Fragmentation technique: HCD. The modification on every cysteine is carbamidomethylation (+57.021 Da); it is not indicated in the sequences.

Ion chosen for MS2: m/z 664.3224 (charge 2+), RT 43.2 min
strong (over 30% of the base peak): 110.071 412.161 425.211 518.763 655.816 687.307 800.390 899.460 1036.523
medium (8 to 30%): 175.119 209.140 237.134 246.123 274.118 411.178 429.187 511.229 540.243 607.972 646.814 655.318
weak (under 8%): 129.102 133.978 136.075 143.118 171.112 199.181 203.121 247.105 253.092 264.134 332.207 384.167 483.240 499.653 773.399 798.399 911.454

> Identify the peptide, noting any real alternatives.
QYHVLFDSYR
How sure: 0.99
Next best: none close

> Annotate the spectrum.
110.071 H immonium
136.075 Y immonium
175.119 y1
209.140 int. HV-CO
237.134 int. HV
264.134 a2
274.118 b2-H2O
411.178 b3-H2O
412.161 b3-NH3
425.211 y3
429.187 b3
511.229 b4-NH3
518.763 y8++
540.243 y4
655.318 precursor-H2O++
655.816 precursor-NH3++
687.307 y5
800.390 y6
899.460 y7
1036.523 y8

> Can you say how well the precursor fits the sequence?
The calculated m/z comes out at 664.3251, for an error of -4.1 ppm.